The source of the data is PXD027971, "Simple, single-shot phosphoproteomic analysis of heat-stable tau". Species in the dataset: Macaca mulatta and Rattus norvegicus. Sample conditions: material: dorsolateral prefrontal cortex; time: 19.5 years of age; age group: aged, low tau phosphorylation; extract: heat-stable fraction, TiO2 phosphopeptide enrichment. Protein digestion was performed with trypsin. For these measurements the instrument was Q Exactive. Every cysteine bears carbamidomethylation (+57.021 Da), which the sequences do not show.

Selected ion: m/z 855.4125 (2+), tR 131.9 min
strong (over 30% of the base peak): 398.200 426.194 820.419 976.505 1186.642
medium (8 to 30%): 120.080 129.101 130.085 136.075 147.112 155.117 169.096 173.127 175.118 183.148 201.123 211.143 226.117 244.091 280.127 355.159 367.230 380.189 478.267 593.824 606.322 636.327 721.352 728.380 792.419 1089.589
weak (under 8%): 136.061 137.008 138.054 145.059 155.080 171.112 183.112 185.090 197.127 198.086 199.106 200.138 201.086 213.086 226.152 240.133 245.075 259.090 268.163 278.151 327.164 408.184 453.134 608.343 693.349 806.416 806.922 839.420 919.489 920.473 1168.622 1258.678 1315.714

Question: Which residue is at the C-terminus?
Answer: It is lysine (K).

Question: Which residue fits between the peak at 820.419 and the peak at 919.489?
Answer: Measured gap 99.070 versus residue mass 99.068: a match to valine (V).

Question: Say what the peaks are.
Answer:
147.11: y1 +K
278.15: y2 +M
478.27: y4 +SL
606.32: y5 +Q
721.35: y6 +D
820.42: y7 +V
919.49: y8 +V
976.51: y9 +G
1089.59: y10 +I
1186.64: y11 +P
593.82: y11^2+
453.13: b4
129.10: y1-18
130.09: y1-17
1168.62: y11-18
183.11: b2-98
355.16: b4-98
426.19: b5-98
636.33: b7-98
693.35: b8-98
792.42: b9-98
806.42: p-98^2+
169.10: int. AP
171.11: int. IG
173.13: int. SL-28
183.15: int. PI-28
201.12: int. SL
211.14: int. PI
226.12: int. GAP
244.09: int. DQ
268.16: int. PIG
367.23: int. PIGV
806.92: p-98^2+ 13C

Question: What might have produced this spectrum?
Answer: S(ph)LDGAPIGVVDQSLMK, probability 0.99

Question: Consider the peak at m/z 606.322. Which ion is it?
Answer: What appears at m/z 606.322 is y5, namely the last 5 residues (QSLMK), charge 1+.

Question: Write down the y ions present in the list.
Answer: y1, y2, y4, y5, y6, y7, y8, y9, y10 and y11.

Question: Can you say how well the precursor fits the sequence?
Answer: Error -0.1 ppm vs. calculated m/z 855.4126.